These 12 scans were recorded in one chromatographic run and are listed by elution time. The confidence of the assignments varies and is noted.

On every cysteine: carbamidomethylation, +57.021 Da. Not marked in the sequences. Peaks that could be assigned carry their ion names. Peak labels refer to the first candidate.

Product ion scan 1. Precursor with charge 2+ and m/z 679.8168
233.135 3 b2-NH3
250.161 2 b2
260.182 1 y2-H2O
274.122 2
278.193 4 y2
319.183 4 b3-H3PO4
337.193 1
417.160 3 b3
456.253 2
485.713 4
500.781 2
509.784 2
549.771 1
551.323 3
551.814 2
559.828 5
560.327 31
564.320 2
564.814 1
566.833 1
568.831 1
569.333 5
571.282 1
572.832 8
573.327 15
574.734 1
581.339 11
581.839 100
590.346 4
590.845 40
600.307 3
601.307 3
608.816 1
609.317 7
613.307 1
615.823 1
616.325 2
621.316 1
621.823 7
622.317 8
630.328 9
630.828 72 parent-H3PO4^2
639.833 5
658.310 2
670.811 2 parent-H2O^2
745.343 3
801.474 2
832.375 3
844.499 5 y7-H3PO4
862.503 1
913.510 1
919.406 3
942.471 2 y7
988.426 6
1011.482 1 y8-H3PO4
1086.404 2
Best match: SR(+6.02)S(+79.97)PS(+79.97)HTR(+6.02)PR(+6.02) - outside chance; alternatively SR(+6.02)S(+79.97)PSHT(+79.97)R(+6.02)PR(+6.02) - outside chance
The fragments leave the site open.

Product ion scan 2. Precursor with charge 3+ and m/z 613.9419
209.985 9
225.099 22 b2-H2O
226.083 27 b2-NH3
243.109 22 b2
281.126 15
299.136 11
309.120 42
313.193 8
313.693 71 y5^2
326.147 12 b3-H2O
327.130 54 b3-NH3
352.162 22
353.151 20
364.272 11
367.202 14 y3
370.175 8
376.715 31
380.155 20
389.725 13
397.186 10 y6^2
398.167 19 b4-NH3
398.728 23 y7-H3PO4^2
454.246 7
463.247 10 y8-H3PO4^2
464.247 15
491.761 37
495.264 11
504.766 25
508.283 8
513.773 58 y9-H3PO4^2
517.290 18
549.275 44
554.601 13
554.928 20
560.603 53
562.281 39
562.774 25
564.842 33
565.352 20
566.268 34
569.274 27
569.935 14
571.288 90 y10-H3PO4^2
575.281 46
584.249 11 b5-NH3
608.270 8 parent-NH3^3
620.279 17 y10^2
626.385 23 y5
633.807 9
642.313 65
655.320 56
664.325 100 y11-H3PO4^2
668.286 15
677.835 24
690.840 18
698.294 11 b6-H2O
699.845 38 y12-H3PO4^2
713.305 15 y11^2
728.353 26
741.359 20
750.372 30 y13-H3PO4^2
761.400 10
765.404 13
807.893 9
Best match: QNTAWDTETS(+79.97)PR(+6.02)GER(+6.02) - favoured; alternatively QNTAWDTET(+79.97)SPR(+6.02)GER(+6.02) - outside chance
The fragments leave the site open.

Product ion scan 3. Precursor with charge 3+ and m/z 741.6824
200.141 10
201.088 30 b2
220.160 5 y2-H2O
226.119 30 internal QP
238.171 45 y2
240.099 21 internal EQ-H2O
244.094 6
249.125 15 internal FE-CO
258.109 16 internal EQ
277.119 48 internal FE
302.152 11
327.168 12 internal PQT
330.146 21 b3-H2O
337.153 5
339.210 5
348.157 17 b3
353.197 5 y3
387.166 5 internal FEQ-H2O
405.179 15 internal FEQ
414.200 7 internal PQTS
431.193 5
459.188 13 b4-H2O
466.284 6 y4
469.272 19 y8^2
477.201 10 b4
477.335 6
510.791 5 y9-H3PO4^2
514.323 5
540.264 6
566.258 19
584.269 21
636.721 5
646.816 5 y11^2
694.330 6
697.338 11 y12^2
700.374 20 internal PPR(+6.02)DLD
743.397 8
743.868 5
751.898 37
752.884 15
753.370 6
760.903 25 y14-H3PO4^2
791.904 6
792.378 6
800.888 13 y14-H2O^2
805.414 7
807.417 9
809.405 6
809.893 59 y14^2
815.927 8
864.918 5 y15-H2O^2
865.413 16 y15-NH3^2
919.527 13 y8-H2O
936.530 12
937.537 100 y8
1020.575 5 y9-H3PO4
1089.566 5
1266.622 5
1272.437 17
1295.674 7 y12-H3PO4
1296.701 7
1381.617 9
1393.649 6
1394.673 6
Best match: EAFEQPQTSST(+79.97)PPR(+6.02)DLDSK(+4.03) - probable
Monoisotopic mass: 2222.0138 Da

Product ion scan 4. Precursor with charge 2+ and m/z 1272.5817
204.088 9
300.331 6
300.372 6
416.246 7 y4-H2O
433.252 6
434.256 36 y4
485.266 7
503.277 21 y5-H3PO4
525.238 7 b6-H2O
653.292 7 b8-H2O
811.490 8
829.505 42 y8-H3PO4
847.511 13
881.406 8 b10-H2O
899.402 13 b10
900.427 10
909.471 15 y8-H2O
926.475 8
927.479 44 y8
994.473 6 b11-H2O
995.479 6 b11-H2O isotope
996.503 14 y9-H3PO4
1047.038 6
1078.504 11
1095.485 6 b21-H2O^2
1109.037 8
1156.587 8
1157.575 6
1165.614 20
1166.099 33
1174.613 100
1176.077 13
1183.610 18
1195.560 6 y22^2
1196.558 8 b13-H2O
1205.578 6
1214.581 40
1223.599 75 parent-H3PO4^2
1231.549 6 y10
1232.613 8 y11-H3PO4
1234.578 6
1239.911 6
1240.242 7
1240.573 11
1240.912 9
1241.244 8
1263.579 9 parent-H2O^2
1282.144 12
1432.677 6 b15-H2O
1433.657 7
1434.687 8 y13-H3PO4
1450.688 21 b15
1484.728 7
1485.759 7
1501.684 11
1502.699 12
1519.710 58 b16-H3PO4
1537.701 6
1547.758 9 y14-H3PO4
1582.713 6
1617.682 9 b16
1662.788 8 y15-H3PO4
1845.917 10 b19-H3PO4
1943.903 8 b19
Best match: GPTTGEGALDLSDVHS(+79.97)PPK(+4.03)S(+79.97)PEGK(+4.03) - probable
Monoisotopic mass: 2543.1434 Da

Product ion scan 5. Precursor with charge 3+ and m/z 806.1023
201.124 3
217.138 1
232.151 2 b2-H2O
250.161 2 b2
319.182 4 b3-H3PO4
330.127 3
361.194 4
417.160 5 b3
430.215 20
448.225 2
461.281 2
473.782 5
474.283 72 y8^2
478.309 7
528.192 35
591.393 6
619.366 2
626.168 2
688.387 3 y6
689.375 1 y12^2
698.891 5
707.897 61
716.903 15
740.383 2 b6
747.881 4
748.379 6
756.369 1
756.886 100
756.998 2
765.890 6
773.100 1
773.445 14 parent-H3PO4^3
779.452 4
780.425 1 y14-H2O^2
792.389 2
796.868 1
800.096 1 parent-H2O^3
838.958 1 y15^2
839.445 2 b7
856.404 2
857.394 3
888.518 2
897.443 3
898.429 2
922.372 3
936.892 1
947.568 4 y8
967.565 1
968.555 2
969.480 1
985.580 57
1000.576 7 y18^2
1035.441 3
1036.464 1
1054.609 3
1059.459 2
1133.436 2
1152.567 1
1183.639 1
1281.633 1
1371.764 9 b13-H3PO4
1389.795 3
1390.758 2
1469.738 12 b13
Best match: SR(+6.02)S(+79.97)PLLVTVVESDPR(+6.02)PQGQPR(+6.02) - favoured; alternatively S(+79.97)R(+6.02)SPLLVTVVESDPR(+6.02)PQGQPR(+6.02) - outside chance
The fragments leave the site open.

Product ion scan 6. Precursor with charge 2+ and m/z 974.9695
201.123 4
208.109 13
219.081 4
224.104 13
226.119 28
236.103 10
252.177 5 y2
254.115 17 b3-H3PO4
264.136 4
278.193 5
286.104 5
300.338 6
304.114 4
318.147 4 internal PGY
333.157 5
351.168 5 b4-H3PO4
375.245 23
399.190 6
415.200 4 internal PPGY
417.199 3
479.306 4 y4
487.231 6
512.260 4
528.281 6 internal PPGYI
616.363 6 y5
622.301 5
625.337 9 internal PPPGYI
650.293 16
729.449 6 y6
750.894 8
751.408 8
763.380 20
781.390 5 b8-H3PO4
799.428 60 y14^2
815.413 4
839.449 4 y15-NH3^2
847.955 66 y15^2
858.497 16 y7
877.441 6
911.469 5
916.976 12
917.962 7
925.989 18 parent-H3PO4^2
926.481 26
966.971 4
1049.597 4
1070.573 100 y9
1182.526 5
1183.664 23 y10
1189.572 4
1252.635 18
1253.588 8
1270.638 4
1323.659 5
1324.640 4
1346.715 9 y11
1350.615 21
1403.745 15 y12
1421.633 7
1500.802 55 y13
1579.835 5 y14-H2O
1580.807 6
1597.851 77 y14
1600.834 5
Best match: SS(+79.97)PPPGYIPDELHQVAR(+6.02) - favoured; alternatively S(+79.97)SPPPGYIPDELHQVAR(+6.02) - outside chance
The fragments leave the site open.

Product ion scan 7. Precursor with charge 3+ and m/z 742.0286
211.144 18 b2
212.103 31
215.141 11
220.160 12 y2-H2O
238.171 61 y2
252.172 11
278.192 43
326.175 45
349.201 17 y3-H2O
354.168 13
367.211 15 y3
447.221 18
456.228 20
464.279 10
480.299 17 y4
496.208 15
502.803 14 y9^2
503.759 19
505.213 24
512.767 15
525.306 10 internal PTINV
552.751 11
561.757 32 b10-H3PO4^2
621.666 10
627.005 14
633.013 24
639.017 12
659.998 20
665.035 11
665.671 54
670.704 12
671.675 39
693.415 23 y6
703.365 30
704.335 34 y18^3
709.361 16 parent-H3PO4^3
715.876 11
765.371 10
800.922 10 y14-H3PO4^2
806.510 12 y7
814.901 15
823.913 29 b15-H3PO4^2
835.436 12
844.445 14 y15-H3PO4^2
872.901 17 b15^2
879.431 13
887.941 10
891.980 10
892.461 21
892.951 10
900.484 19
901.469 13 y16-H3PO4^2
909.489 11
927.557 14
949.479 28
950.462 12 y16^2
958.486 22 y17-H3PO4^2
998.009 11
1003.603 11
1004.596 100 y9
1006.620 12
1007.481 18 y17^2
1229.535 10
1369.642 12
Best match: LPNNSSR(+6.02)PS(+79.97)T(+79.97)PTINVLESK(+4.03) - outside chance; alternatively LPNNSS(+79.97)R(+6.02)PST(+79.97)PTINVLESK(+4.03) - outside chance; alternatively LPNNSS(+79.97)R(+6.02)PS(+79.97)TPTINVLESK(+4.03) - outside chance
The fragments leave the site open.

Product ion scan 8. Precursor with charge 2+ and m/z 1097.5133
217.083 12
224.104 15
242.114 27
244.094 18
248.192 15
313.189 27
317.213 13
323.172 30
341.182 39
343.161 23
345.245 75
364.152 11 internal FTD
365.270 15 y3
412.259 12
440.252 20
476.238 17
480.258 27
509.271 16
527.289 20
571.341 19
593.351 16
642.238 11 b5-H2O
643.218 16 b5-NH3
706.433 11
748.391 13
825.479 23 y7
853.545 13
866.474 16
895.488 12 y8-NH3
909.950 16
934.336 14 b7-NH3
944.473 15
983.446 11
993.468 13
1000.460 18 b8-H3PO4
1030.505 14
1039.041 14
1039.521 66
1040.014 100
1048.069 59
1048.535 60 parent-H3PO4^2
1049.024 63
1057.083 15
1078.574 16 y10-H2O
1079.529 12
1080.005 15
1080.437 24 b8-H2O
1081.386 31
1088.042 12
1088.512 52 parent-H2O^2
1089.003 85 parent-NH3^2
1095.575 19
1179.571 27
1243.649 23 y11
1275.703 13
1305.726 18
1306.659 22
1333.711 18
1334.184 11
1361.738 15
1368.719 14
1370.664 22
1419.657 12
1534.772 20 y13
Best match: QR(+6.02)S(+79.97)SDYQFPSSPFTDTLK(+4.03) - uncertain; alternatively QR(+6.02)SS(+79.97)DYQFPSSPFTDTLK(+4.03) - outside chance
The fragments leave the site open.

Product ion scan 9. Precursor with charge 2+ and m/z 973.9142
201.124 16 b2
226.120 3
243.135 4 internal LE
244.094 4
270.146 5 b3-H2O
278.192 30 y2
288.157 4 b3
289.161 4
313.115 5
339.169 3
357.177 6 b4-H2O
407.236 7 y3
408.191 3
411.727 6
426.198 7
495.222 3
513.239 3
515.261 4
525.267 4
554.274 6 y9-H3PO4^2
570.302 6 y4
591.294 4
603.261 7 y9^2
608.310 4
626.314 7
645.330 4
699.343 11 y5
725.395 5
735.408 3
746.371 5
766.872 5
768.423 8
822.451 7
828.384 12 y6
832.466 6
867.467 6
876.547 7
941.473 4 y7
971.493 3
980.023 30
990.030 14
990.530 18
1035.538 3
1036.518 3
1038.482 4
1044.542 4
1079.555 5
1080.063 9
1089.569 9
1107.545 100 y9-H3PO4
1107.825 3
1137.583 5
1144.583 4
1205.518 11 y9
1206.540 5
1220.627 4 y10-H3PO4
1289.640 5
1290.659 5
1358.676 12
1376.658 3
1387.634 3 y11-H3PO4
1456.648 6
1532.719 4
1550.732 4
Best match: TVSSSS(+79.97)LPS(+79.97)LEEYEPR(+6.02) - favoured; alternatively TVSS(+79.97)SSLPS(+79.97)LEEYEPR(+6.02) - outside chance; alternatively TVSSS(+79.97)SLPS(+79.97)LEEYEPR(+6.02) - outside chance
The fragments leave the site open.

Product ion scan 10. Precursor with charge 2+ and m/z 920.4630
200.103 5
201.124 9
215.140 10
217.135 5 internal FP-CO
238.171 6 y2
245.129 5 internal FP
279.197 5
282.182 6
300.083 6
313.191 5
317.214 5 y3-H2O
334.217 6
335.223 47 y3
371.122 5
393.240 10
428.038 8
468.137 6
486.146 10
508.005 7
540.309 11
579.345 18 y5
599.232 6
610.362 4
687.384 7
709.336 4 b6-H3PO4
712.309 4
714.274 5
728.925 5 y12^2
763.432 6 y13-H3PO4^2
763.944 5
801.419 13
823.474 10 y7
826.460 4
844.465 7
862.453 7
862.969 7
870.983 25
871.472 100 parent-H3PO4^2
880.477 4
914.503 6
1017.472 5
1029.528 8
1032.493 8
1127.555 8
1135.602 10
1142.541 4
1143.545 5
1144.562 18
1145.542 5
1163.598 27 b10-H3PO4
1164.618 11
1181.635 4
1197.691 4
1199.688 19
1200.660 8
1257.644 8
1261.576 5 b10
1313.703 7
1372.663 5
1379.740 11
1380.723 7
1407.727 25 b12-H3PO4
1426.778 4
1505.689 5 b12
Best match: SES(+79.97)NR(+6.02)FPLPFPFPSK(+4.03) - favoured; alternatively S(+79.97)ESNR(+6.02)FPLPFPFPSK(+4.03) - outside chance
The fragments leave the site open.

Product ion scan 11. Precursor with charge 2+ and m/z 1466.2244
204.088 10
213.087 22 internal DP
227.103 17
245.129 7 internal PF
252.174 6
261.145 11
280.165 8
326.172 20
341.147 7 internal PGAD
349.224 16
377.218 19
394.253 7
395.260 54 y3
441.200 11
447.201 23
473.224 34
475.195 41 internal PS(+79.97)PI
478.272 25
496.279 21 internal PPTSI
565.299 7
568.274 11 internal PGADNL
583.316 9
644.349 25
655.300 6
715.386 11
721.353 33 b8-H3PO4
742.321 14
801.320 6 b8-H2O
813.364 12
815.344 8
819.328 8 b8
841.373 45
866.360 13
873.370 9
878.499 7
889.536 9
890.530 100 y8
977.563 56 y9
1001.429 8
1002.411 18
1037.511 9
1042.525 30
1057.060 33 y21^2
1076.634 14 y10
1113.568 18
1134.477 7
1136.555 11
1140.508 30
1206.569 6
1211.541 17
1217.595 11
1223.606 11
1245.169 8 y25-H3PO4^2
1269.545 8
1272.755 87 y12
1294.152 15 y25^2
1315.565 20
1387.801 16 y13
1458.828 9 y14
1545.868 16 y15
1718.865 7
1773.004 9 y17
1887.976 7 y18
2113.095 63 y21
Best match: DSAAPS(+79.97)PIPGADNLSADPVVSPPTSIPFK(+4.03) - probable
Monoisotopic mass: 2930.4252 Da

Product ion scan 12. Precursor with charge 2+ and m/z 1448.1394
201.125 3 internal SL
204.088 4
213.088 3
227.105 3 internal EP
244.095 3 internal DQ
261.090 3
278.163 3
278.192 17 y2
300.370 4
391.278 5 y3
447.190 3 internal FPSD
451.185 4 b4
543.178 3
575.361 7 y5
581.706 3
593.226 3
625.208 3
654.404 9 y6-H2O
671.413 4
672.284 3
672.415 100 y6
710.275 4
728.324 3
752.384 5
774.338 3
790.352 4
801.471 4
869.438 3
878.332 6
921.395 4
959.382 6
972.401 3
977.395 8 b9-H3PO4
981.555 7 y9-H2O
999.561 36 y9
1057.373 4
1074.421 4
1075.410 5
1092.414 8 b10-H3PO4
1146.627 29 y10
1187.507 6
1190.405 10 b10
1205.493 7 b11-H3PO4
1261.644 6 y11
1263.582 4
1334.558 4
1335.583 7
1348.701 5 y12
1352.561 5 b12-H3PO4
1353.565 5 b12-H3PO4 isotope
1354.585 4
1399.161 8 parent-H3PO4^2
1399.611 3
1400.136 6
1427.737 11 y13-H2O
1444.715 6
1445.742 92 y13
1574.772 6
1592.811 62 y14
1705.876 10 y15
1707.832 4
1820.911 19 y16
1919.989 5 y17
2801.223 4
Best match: TSFDQDS(+79.97)DVDIFPSDFPTEPPSLPR(+6.02) - probable
Monoisotopic mass: 2894.2631 Da

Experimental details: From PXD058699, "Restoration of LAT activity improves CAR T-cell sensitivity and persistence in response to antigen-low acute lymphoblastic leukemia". In terms of species, the sample is from Homo sapiens. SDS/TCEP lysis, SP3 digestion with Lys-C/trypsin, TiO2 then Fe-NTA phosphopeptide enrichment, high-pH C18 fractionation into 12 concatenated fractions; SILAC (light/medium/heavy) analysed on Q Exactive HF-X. Sample details: strain: Jurkat (CD22BBz CAR clone) co-incubated with NALM6; material: cells; time: 15 min co-incubation; extract: phosphopeptides (TiO2 and Fe-NTA enrichment); fraction: high pH fraction 11. The protease here was trypsin. Instrument used: Q Exactive HF-X. Fragmentation used: HCD.